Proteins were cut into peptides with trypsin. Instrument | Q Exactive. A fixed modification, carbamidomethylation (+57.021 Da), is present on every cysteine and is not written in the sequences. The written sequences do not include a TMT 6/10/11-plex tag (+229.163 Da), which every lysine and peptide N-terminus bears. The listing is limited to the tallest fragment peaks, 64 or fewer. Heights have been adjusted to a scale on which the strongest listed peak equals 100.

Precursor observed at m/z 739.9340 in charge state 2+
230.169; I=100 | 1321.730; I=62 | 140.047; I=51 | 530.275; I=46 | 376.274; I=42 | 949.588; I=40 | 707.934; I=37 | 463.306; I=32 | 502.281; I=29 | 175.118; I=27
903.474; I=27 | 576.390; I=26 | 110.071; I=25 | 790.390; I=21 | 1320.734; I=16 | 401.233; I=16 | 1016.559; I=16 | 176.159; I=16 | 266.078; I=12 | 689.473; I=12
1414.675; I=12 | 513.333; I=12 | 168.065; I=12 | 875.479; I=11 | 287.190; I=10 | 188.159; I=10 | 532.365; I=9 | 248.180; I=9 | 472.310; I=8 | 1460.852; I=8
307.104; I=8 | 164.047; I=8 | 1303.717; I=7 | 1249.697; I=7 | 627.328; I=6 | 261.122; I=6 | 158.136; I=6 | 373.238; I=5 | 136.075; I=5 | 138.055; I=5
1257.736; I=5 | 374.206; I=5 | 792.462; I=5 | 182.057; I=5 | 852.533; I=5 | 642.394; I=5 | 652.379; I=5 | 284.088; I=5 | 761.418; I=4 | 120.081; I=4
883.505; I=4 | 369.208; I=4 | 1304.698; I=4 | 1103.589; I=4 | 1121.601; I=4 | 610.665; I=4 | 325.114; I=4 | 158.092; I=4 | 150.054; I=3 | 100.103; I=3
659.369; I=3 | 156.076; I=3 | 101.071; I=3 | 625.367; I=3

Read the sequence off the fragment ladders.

The precursor ion at m/z 739.9340 carries charge 2+, so its neutral mass is 1477.853 Da.

y fragments, read from the C-terminus, starting with one water and one proton (19.018):
y1 376.274: +357.256 = K(+229.16)
y2 463.306: +87.032 = S
y3 576.390: +113.084 = L/I
y4 689.473: +113.083 = L/I
y5 852.533: +163.060 = Y
y6 949.588: +97.055 = P
MH+ minus the last y ion: 529.27 = a gap (could be H + Y, or N + W, after taking off the terminal +229.16, in either order)

b ladder from the N-terminus, baseline proton = 1.007:
b1 287.190: +286.183 = G with the terminal +229.16
b2 401.233: +114.043 = N
b3 530.275: +129.042 = E
b4 627.328: +97.053 = P
b5 790.390: +163.062 = Y
b6 903.474: +113.084 = L/I
b7 1016.559: +113.085 = L/I
b8 1103.589: +87.030 = S
From the final b ion to the whole peptide (MH+ minus water): 357.26 = K(+229.16)

The peptide comes out as GNEPYIISK, calculated mass 1477.855 Da. The masses do not tell L from I, so that choice is not read from the ladders.

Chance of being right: 99%
Ions assigned: imm. Y (136.08) | whole tag (230.17) | b1 (287.19) | a2 (373.24) | int PYI (374.21) | y1 (376.27) | b2 (401.23) | y2 (463.31) | a3 (502.28) | b3 (530.28) | y3 (576.39) | b4 (627.33) | y4 (689.47) | b5 (790.39) | y5 (852.53) | a6 (875.48) | b6 (903.47) | y6 (949.59) | b7 (1016.56) | b8 (1103.59)